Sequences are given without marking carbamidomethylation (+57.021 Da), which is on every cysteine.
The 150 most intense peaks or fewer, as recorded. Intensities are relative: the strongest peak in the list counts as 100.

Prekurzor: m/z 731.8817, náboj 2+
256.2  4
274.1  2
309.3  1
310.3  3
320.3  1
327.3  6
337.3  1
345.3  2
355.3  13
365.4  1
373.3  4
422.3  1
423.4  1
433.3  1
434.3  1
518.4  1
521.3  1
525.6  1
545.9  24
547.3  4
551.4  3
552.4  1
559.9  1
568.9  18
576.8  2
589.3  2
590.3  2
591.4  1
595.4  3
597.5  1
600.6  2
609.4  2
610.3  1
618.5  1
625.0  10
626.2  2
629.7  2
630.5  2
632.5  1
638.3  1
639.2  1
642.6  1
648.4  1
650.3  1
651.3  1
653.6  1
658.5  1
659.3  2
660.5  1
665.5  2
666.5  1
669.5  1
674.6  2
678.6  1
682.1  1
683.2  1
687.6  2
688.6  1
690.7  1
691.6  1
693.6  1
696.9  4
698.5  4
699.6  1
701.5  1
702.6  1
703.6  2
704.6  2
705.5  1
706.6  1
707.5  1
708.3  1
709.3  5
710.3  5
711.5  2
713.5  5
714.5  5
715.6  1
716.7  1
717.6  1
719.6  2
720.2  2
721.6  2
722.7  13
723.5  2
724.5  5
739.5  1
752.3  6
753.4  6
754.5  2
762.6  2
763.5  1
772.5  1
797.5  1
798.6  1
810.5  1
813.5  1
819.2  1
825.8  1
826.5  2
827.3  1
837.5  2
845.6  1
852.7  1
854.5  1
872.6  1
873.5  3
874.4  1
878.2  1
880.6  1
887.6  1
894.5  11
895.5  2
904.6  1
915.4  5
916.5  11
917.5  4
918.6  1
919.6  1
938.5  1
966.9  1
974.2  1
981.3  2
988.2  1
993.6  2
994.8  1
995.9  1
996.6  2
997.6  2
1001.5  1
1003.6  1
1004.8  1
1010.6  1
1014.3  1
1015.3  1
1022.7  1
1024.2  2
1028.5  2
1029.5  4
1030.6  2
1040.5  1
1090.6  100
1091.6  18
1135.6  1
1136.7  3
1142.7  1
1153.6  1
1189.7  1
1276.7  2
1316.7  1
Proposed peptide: GESVPVGIDWLYK
Estimated confidence: very strong, 99%
Modified residues: none; Formula: C69H103N15O20; Theoretical neutral mass: 1461.7504 Da; Error: -1.0 ppm; Intensity explained: 46%; Bonds covered: 7 of 12; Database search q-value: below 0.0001; Neutral mass: 1461.749 Da
Fragment ions:
256.2  b3-18
310.3  y2
345.3  a4
355.3  b4-18
373.3  b4
545.9  y9^2
551.4  b6-18
552.4  b6-18+i
595.4  y10^2
609.4  y4
610.3  y4+i
721.6  b8-18
722.7  p-18^2
724.5  y5
837.5  y6
894.5  y7
895.5  y7+i
1090.6  y9
1091.6  y9+i

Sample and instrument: This sample is of Magallana gigas origin. The protease here was trypsin. Dissociation method: CID. MS2 resolution: low (0.5 m/z tolerance).